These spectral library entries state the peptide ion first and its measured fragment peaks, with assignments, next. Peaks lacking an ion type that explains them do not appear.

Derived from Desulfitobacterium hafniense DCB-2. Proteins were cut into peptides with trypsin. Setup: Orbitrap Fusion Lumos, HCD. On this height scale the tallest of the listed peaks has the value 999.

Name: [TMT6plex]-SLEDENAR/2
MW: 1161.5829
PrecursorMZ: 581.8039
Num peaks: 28
102.056 75 E immonium
112.088 62 R-NH3 immonium
158.094 242 y1-NH3
175.120 576 y1
229.131 127 y2-NH3
230.172 426 tag ion
245.079 90 internal-ED
246.158 116 y2
289.210 90 a1
317.205 260 b1
343.175 150 y3-NH3
360.202 275 y3
402.295 100 a2
430.290 223 b2
471.234 65 y4-H2O
489.246 778 y4
531.339 86 a3
559.333 336 b3
572.799 91 precursor-H2O^2
604.273 195 y5
674.361 999 b4
733.316 112 y6
775.409 143 a5
803.404 460 b5
846.401 169 y7
889.453 97 a6
917.448 342 b6
988.487 67 b7
Reliability: 99%

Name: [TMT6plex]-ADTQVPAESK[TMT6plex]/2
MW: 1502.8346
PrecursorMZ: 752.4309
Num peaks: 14
230.172 999 tag ion
273.215 174 a1
301.210 225 b1
376.279 229 y1
388.243 147 a2
463.311 433 y2
592.355 205 y3
663.393 322 y4
813.472 78 a6
841.467 272 b6
912.505 114 b7
1041.549 193 b8
1128.585 71 b9
1203.648 150 y9
Reliability: 98%

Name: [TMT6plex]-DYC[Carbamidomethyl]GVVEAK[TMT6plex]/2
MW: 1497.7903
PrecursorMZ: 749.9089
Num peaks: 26
136.077 80 Y immonium
230.172 999 tag ion
317.131 111 internal-C[Carbamidomethyl]GV
345.200 683 b1
376.279 395 y1
447.317 480 y2
480.270 171 a2
508.265 255 b2
558.351 66 y3-H2O
576.361 304 y3
640.302 198 a3
668.297 321 b3
675.430 330 y4
697.323 75 a4
725.319 702 b4
774.499 95 y5
796.393 556 a5
824.389 734 b5
831.521 252 y6
895.463 61 a6
923.458 415 b6
991.552 142 y7
1024.506 58 a7
1052.501 509 b7
1123.538 138 b8
1154.618 226 y8
Reliability: 99%

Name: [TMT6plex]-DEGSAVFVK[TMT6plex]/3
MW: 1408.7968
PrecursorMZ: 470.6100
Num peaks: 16
102.056 66 E immonium
120.082 696 F immonium
230.172 602 tag ion
345.200 171 b1
376.278 999 y1
474.244 106 b2
475.348 409 y2
531.266 69 b3
590.303 119 a4
600.287 173 b4-H2O
618.300 417 b4
622.417 290 y3
661.340 211 a5
671.325 64 b5-H2O
689.335 509 b5
788.403 187 b6
Reliability: 99%

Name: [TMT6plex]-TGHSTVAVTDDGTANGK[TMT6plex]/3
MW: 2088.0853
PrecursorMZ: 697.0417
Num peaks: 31
230.172 309 tag ion
263.155 235 b3^2
297.666 235 b4-H2O^2
306.671 229 b4^2
348.190 999 b5-H2O^2
357.195 511 b5^2
376.278 163 y1
388.242 135 b2
397.725 430 b6-H2O^2
406.730 355 b6^2
433.243 118 b7-H2O^2
433.300 489 y2
442.249 666 b7^2
497.307 120 a3
525.302 337 b3
530.318 100 y3-NH3
547.344 613 y3
612.334 171 b4
618.381 454 y4
695.371 102 b5-H2O
713.382 229 b5
719.429 112 y5
776.450 233 y6
784.456 149 a6
812.451 275 b6
883.487 365 b7
891.478 171 y7
982.556 119 b8
1006.504 180 y8
1089.541 86 y9-H2O
1107.553 225 y9
Reliability: 99%